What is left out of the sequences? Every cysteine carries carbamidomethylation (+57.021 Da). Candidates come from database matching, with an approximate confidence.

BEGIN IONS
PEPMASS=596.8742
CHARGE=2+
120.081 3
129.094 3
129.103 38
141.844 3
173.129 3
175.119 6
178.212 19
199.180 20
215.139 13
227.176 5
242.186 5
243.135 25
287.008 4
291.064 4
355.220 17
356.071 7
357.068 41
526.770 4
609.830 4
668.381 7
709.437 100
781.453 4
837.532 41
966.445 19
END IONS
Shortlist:
  ELIKPPNILR (prob. 90%)
Formula: C55H97N15O14
Calculated mass: 1191.7339 Da
Share of listed intensity explained: 59%
Backbone bonds with an ion: 4 of 9
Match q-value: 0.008
Neutral mass: 1191.734 Da
Annotation:
  709.437 y6
  837.532 y7
  243.135 b2
  199.180 internal-LI-CO
  355.220 y6^2
  215.139 a2
  175.119 y1
  227.176 internal-LI
  242.186 internal-IK

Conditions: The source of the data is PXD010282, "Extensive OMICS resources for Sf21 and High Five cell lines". Species in the dataset: Spodoptera frugiperda and Trichoplusia ni. Proteins were proteolysed with trypsin. The peak lists were processed by MaxQuant, which moves fragments of known charge to their 1+ m/z.